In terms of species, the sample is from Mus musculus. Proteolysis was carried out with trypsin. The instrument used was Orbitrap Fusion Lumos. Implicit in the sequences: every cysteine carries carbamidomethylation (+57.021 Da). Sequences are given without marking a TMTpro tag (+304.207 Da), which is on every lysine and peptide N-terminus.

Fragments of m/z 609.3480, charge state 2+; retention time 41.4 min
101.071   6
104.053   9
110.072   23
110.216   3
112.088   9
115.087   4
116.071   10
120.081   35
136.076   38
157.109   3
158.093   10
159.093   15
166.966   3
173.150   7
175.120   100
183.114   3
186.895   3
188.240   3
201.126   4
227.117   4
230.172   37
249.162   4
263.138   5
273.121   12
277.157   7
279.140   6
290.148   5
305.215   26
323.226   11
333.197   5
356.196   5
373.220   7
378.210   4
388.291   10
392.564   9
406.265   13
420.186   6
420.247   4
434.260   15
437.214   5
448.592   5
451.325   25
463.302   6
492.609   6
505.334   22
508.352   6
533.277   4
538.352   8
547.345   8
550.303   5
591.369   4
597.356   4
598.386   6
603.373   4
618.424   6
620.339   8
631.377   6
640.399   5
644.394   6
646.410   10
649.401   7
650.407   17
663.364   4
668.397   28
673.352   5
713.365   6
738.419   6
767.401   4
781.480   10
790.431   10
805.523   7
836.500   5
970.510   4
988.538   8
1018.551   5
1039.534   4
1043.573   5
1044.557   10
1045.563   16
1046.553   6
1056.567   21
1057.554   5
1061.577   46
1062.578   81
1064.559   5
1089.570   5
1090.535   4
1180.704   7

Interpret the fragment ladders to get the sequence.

The precursor has m/z 609.3480 and charge 2+, which gives a neutral mass of 1216.681 Da.

y fragments, read from the C-terminus, starting with one water and one proton (19.018):
y1 175.120: +156.102 = R
y2 290.148: +115.028 = D
y3 437.214: +147.066 = F
y4 550.303: +113.089 = L/I
y5 713.365: +163.062 = Y
Beyond the last y ion, up to the whole peptide (MH+): 504.32 = a gap, perhaps L/I + S, or T + V, after taking off the terminal +304.21

b series, N-terminal residue first, counted from a proton (1.007):
b1 406.265: +405.258 = T with the terminal +304.21
b2 505.334: +99.069 = V
b3 668.397: +163.063 = Y
b4 781.480: +113.083 = L/I
b6 1043.573: +262.093 = a gap, perhaps D + F, or M + M
From the final b ion to the full peptide (MH+, water subtracted): 156.11 = R

The peptide TVYLFDR is the match, with a theoretical mass of 1216.678 Da. Telling L from I takes more than these masses.

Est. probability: 99%
Annotated peaks:
112.09  imm. R-NH3
120.08  imm. F
136.08  imm. Y
157.11  y1-H2O
158.09  y1-NH3
175.12  y1
273.12  y2-NH3
290.15  y2
305.22  tag ion
406.27  b1
420.19  y3-NH3
437.21  y3
505.33  b2
533.28  y4-NH3
550.30  y4
640.40  a3
668.40  b3
713.37  y5
781.48  b4
1043.57  b6